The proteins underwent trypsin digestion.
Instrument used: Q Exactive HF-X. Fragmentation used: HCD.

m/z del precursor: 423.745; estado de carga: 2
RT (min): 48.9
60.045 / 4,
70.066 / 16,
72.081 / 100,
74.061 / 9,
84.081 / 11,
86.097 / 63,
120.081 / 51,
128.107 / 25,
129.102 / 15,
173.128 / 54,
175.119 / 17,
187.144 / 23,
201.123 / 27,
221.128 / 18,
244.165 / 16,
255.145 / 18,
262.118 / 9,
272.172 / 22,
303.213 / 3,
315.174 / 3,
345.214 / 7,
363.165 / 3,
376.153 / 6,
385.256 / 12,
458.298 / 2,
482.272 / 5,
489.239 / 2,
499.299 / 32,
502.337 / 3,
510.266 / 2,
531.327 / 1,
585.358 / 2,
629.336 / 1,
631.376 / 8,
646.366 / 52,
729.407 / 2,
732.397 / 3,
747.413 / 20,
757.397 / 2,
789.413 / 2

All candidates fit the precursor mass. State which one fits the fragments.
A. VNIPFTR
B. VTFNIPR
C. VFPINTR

Best fit: B
For the b and y ions, the match counts are 2 for A, 7 for B and 2 for C.

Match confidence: 0.99
Assigned peaks:
mz,ion
175.119,y1
272.172,y2
385.256,y3
499.299,y4
646.366,y5
747.413,y6
201.123,b2
255.145,y2-NH3
482.272,y4-NH3
629.336,y5-NH3
315.174,y5-NH3 2+
729.407,y6-H2O
173.128,a2
262.118,int(FN)
363.165,int(TFN)
70.066,immonium P
72.081,immonium V
74.061,immonium T
86.097,immonium L/I
120.081,immonium F